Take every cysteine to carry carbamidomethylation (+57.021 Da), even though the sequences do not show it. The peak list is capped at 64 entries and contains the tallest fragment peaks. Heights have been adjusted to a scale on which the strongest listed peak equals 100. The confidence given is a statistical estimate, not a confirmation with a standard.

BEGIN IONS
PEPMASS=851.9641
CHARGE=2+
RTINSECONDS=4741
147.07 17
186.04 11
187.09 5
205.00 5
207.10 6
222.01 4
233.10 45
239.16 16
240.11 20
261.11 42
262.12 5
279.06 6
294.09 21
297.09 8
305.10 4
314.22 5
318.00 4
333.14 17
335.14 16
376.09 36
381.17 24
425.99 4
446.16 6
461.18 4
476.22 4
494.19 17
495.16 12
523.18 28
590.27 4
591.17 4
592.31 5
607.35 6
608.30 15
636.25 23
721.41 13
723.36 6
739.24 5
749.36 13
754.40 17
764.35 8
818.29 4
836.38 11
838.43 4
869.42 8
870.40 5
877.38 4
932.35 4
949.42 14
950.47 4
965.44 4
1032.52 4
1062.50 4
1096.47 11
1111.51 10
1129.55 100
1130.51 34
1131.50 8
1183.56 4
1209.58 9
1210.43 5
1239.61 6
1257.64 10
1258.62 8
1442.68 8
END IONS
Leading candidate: LFGQKPYDFLLSFK 99%
Chemical formula: C85H123N17O20
Error: +0.4 ppm
Share of listed intensity explained: 56%
Cleavages seen: 12 of 13
Order not shown by the fragments: L1-F2
Explained peaks:
mz,ion
147.07,y1+
233.10,a2+
261.11,b2+
294.09,y2+
318.00,b3+
381.17,y3+
446.16,b4+
476.22,y4-H2O+
494.19,y4+
590.27,y5-NH3+
607.35,y5+
754.40,y6+
869.42,y7+
870.40,y7+ isotope
932.35,b8-NH3+
949.42,b8+
950.47,b8+ isotope
1032.52,y8+
1096.47,b9+
1111.51,y9-H2O+
1129.55,y9+
1130.51,y9+ isotope
1209.58,b10+
1210.43,b10+ isotope
1239.61,y10-H2O+
1257.64,y10+
1258.62,y10+ isotope
1442.68,y12+

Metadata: Digest: trypsin. Fragmented using HCD. Fragments were measured at unit resolution, so match them within 0.5 m/z.